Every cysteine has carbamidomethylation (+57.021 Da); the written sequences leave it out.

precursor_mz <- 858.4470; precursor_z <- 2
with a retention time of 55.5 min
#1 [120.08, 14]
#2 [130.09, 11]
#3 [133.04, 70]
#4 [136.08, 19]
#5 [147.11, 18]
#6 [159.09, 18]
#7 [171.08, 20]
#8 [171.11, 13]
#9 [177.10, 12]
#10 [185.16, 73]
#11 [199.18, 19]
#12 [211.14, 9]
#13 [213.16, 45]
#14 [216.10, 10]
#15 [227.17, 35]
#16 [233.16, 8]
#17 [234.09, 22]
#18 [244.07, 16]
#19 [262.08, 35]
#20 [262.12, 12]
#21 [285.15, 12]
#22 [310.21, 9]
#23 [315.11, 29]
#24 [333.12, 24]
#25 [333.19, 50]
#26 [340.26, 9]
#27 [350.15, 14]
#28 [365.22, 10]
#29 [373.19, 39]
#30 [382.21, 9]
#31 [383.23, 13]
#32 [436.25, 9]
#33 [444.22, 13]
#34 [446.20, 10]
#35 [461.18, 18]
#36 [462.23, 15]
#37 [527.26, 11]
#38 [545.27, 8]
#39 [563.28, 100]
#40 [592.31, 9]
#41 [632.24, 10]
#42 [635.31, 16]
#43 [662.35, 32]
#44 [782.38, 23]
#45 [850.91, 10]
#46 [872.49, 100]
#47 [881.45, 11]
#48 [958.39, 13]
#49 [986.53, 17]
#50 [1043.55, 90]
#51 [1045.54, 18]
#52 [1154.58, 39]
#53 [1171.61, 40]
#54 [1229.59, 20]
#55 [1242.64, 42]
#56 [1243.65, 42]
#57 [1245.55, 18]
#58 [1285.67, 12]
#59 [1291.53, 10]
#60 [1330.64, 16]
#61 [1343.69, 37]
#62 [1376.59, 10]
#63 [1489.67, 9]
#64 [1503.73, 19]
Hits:
#1 LVCTAQGNPLVTEWK [almost certain]
Mods: only the fixed ones
Theoretical neutral mass: 1714.8712 Da
Bond coverage: 12 of 14
Measured neutral mass: 1714.879 Da
Residues the ladder does not order: L1-V2, P9-L10
Ions assigned: y1-NH3 = 130.09, imm. C(cam) = 133.04, y1 = 147.11, imm. W = 159.09, a2 = 185.16, internal PL = 211.14, b2 = 213.16, internal CT-CO = 234.09, internal CT-H2O = 244.07, internal CT = 262.08, internal PLV = 310.21, internal CTA-H2O = 315.11, internal CTA = 333.12, y2 = 333.19, b3 = 373.19, internal GNPL = 382.21, y3-H2O = 444.22, internal CTAQ = 461.18, y3 = 462.23, b5-H2O = 527.26, b5 = 545.27, y4 = 563.28, y5 = 662.35, y7 = 872.49, y8 = 986.53, y9 = 1043.55, y10-NH3 = 1154.58, y10 = 1171.61, y11 = 1242.64, y11 13C = 1243.65, y12 = 1343.69, y13 = 1503.73

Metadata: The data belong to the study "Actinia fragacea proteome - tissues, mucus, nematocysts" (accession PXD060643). The origin of the sample is Actinia fragacea. Cleavage enzyme: trypsin. The mass spectrometer used for acquisition was Q Exactive HF.